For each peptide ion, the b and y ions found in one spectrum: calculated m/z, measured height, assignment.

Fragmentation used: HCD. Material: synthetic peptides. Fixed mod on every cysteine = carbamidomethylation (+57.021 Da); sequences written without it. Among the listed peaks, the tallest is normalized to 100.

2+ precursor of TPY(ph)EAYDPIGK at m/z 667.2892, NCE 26
147.113;10 [y1],
199.108;11 [b2],
204.134;44 [y2],
317.218;4 [y3],
414.271;100 [y4],
442.137;5 [b3],
529.298;10 [y5],
571.180;12 [b4],
616.765;99 [y10++],
642.217;15 [b5],
692.361;13 [y6],
763.398;16 [y7],
805.280;8 [b6],
892.441;12 [y8],
920.307;88 [b7],
1130.444;11 [b9],
1135.471;19 [y9],
1187.466;1 [b10],
1232.523;1 [y10]

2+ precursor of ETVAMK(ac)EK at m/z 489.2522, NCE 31
147.113;5 [y1],
231.098;10 [b2],
276.155;10 [y2],
289.154;1 [y4++],
324.673;3 [y5++],
330.166;2 [b3],
374.207;3 [y6++],
446.261;45 [y3],
577.301;59 [y4],
648.339;100 [y5],
747.407;35 [y6],
848.455;4 [y7]

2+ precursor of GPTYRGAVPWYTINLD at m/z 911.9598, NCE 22
247.129;2 [y2],
361.172;14 [y3],
474.256;5 [y4],
575.304;12 [y5],
624.812;5 [b11++],
675.336;19 [b12++],
703.352;5 [b7],
731.878;14 [b13++],
738.367;7 [y6],
788.899;41 [b14++],
802.421;100 [b8],
845.441;70 [b15++],
899.473;2 [b9],
1021.499;52 [y8],
1085.553;10 [b10],
1120.567;2 [y9],
1248.626;19 [y11],
1349.664;8 [b12],
1462.748;12 [b13]

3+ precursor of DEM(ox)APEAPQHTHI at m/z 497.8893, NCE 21
132.102;2 [y1],
245.077;24 [b2],
366.693;11 [y6++],
370.208;1 [y3],
392.112;23 [b3],
402.212;13 [y7++],
463.149;12 [b4],
466.733;2 [y8++],
507.267;3 [y4],
515.259;100 [y9++],
550.778;63 [y10++],
624.296;63 [y11++],
680.783;2 [b12++],
689.245;3 [b6],
732.379;8 [y6],
760.282;2 [b7],
803.416;3 [y7],
1029.511;3 [y9]

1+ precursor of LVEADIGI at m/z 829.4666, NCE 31
132.102;3 [y1],
189.123;10 [y2],
213.160;74 [b2],
302.207;8 [y3],
342.202;61 [b3],
413.239;27 [b4],
488.271;4 [y5],
528.266;100 [b5],
641.350;12 [b6],
698.372;7 [b7]

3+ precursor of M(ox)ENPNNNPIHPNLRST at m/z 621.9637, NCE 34
120.066;2 [y1],
277.085;33 [b2],
344.193;6 [y6++],
363.199;3 [y3],
391.128;20 [b3],
412.722;14 [y7++],
476.283;3 [y4],
517.791;18 [y9++],
574.812;4 [y10++],
590.326;5 [y5],
631.834;6 [y11++],
687.378;100 [y6],
688.855;7 [y12++],
737.381;29 [y13++],
794.403;5 [y14++],
824.437;39 [y7],
830.310;2 [b7],
937.521;4 [y8],
1034.574;24 [y9],
1148.617;4 [y10],
1262.660;4 [y11],
1376.703;1 [y12]

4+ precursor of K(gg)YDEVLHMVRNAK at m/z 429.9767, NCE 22
136.074;24 [Y immonium],
147.113;13 [y1],
218.150;3 [y2],
261.121;7 [b3++],
285.825;14 [y7+++],
294.185;3 [y5++],
323.520;12 [y8+++],
325.643;5 [b4++],
356.543;19 [y9+++],
359.705;12 [y6++],
399.557;12 [y10+++],
406.208;9 [b2],
428.235;100 [y7++],
437.899;40 [y11+++],
484.777;100 [y8++],
488.294;5 [y4],
492.254;36 [y12+++],
521.235;22 [b3],
524.265;4 [b12+++],
534.311;59 [y9++],
587.362;3 [y5],
598.832;40 [y10++],
650.278;44 [b4],
656.346;57 [y11++],
718.403;12 [y6],
737.877;25 [y12++],
749.346;20 [b5]

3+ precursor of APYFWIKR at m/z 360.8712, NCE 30
169.097;5 [b2],
175.119;39 [y1],
208.653;1 [y3++],
301.692;18 [y4++],
303.214;36 [y2],
375.227;36 [y5++],
416.298;50 [y3],
456.758;35 [y6++],
505.285;5 [y7++],
602.377;100 [y4],
749.446;60 [y5],
912.509;22 [y6]

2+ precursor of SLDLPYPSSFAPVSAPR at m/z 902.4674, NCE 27
201.123;15 [b2],
272.172;7 [y2],
316.150;98 [b3],
343.209;3 [y3],
429.234;18 [b4],
430.241;8 [y4],
526.287;11 [b5],
558.296;44 [y11++],
626.362;21 [y6],
639.828;5 [y12++],
688.354;42 [y13++],
689.350;20 [b6],
697.399;10 [y7],
744.896;13 [y14++],
844.468;8 [y8],
931.500;7 [y9],
1018.532;7 [y10],
1115.584;100 [y11],
1178.573;2 [b11],
1278.648;10 [y12],
1375.700;72 [y13]